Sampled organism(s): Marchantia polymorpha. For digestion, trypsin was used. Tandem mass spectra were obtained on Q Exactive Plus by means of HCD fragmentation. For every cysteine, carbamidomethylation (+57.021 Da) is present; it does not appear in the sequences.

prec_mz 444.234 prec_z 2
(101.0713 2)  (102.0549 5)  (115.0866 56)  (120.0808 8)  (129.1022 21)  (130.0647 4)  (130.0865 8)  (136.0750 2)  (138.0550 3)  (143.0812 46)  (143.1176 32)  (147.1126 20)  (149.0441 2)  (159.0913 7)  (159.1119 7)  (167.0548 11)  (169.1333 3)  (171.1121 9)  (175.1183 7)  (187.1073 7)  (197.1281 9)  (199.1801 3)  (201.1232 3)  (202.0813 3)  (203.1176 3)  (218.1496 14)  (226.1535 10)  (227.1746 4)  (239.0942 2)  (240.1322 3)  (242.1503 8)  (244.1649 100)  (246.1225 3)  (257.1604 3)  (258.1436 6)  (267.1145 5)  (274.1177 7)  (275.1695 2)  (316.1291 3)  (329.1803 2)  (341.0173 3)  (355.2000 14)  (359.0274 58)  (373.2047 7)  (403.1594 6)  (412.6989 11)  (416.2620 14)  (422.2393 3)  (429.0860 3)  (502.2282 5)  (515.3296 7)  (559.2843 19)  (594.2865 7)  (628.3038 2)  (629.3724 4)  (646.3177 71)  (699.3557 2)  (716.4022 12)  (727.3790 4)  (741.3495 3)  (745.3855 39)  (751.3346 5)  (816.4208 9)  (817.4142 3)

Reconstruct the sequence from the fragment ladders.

For precursor m/z 444.234 and charge 2+: neutral mass 886.453 Da.

Starting from water plus a proton (19.018), the y series reads from the C-terminus:
y1 147.1126: +128.0948 = K
y2 244.1649: +97.0523 = P
y3 373.2047: +129.0398 = E
y4 559.2843: +186.0796 = W
y5 646.3177: +87.0334 = S
y6 745.3855: +99.0678 = V
y7 816.4208: +71.0353 = A
Difference between MH+ and the last y ion: 71.04 = A

Reading from the N-terminal end, the b series starts at a proton (1.007):
b2 143.0812: +142.0739 = maybe A + A
b3 242.1503: +99.0691 = V
b4 329.1803: +87.0300 = S
b(n) 741.3495: +412.1692 = a gap (residues unknown)
From the last b ion to the whole peptide (MH+ - H2O): 128.10 = K

The peptide that matches is AAVSWEPK, with a calculated mass of 886.455 Da.

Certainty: almost certain, 99%
Interpreted peaks:
m/z 244.1649: y_2
m/z 646.3177: y_5
m/z 115.0866: a_2
m/z 143.0812: b_2
m/z 745.3855: y_6
m/z 143.1176: int. AV-28
m/z 129.1022: y_1-18
m/z 147.1126: y_1
m/z 559.2843: y_4
m/z 355.2000: y_3-18
m/z 226.1535: y_2-18
m/z 171.1121: int. AV
m/z 816.4208: y_7
m/z 130.0865: y_1-17
m/z 242.1503: b_3
m/z 274.1177: int. SW
m/z 373.2047: y_3
m/z 159.1119: int. VS-28
m/z 159.0913: Imm-W
m/z 187.1073: int. VS
m/z 258.1436: int. AVS
m/z 403.1594: int. SWE
m/z 102.0549: Imm-E
m/z 502.2282: int. VSWE
m/z 727.3790: y_6-18
m/z 316.1291: int. WE
m/z 246.1225: int. SW-28
m/z 240.1322: int. AVS-18
m/z 741.3495: b_7
m/z 329.1803: b_4
m/z 628.3038: y_5-18